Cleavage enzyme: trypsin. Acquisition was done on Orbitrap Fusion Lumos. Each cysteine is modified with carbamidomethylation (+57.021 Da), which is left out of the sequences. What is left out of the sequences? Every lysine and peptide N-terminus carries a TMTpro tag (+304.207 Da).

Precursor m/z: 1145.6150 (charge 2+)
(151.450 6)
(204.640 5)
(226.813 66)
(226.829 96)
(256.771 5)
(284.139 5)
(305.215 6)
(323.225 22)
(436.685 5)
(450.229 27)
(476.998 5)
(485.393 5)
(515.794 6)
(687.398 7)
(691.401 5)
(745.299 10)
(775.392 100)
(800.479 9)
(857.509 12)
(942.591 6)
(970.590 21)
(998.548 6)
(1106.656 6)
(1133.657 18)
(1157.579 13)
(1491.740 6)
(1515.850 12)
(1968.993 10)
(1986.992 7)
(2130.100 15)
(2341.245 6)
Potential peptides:
#1 Q(-nh3)IASLGIYPAVDPLDSTSR, 35%
#2 something else, 65%
Peak labels: {"tag ion": 305.215, "y(4)": 450.229, "b(4)": 687.398, "y(7)": 775.392, "b(5)": 800.479, "b(6)": 857.509, "a(7)": 942.591, "b(7)": 970.590, "b(8)": 1133.657, "y(11)": 1157.579, "b(12)": 1515.850}